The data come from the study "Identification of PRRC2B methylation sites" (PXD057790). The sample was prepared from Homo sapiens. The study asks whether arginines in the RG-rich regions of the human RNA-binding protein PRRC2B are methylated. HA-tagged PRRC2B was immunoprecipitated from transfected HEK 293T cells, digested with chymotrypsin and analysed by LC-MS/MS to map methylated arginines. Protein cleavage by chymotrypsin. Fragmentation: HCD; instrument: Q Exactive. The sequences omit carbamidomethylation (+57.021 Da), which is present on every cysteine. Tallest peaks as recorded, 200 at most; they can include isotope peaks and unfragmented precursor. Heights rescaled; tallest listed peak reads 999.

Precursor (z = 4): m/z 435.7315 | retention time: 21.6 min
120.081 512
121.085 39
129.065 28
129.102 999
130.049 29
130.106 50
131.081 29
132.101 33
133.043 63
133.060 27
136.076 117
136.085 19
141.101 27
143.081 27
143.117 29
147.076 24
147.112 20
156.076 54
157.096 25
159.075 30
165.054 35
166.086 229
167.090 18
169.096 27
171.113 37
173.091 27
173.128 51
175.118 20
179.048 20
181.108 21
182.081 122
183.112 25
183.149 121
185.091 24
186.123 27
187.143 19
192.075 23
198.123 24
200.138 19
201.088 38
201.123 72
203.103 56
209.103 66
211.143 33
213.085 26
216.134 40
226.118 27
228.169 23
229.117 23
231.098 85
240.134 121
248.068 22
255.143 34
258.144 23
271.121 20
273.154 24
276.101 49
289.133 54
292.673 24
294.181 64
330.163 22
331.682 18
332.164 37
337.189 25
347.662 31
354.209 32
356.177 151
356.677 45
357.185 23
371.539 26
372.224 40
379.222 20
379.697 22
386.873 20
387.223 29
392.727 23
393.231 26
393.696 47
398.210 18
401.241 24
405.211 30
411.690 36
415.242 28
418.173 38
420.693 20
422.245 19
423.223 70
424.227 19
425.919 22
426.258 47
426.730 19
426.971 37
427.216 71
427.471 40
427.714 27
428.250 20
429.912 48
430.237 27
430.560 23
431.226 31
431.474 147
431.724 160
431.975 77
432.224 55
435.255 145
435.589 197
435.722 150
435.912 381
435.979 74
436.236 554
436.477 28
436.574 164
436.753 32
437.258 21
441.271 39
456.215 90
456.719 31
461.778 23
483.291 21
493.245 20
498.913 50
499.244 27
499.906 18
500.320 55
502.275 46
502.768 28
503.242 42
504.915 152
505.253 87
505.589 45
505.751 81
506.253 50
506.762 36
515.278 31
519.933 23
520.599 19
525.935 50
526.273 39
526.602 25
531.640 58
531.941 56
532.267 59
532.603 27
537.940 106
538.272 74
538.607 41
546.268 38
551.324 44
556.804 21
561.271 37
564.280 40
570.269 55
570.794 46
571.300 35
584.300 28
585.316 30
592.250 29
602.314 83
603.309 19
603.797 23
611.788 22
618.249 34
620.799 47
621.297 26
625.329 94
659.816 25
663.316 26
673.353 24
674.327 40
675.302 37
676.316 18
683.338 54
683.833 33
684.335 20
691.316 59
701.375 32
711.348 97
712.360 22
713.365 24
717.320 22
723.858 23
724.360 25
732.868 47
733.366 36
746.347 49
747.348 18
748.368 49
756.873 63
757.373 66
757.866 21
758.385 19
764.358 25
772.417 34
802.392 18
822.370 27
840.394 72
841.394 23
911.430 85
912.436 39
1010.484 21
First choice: KVGSKTEVAECKEKF (99%)
Modifications: only the fixed ones | Molecular formula: C75H126N20O25S | Monoisotopic mass: 1738.8924 Da | Precursor error: +2.6 ppm | Intensity explained: 34% | Backbone bonds with an ion: 13 of 14 | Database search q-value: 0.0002 | Organism: Homo sapiens | Stretches of unproven order: G3-S4
Marked peaks:
mz,ion
166.086,y1
294.181,y2
423.223,y3
551.324,y4
711.348,y5
356.177,y5 2+
840.394,y6
420.693,y6 2+
911.430,y7
456.215,y7 2+
1010.484,y8
570.269,y9 2+
620.799,y10 2+
756.873,y13 2+
504.915,y13 3+
537.940,y14 3+
228.169,b2
372.224,b4
500.320,b5
201.123,b6 3+
415.242,b8 2+
515.278,b10 2+
723.858,b13 2+
405.211,y3-H2O
347.662,y5-NH3 2+
822.370,y6-H2O
411.690,y6-H2O 2+
561.271,y9-H2O 2+
611.788,y10-H2O 2+
748.368,y13-NH3 2+
211.143,b2-NH3
354.209,b4-H2O
483.291,b5-NH3
292.673,b6-NH3 2+
506.762,b10-NH3 2+
431.226,precursor-H2O 4+
431.474,precursor-NH3 4+
255.143,int GSK-H2O
273.154,int GSK
330.163,int TEV
418.173,int ECK
546.268,int CKEK
120.081,immonium F
133.043,immonium C(cam)
121.085,immonium F 13C
167.090,y1 13C
356.677,y5 2+ 13C
424.227,y3 13C
431.724,precursor-NH3 4+ 13C
431.975,precursor-NH3 4+ 13C2
432.224,precursor-NH3 4+ 13C3
456.719,y7 2+ 13C
505.253,y13 3+ 13C
505.589,y13 3+ 13C2
538.272,y14 3+ 13C
538.607,y14 3+ 13C2
621.297,y10 2+ 13C
724.360,b13 2+ 13C
757.373,y13 2+ 13C
841.394,y6 13C
912.436,y7 13C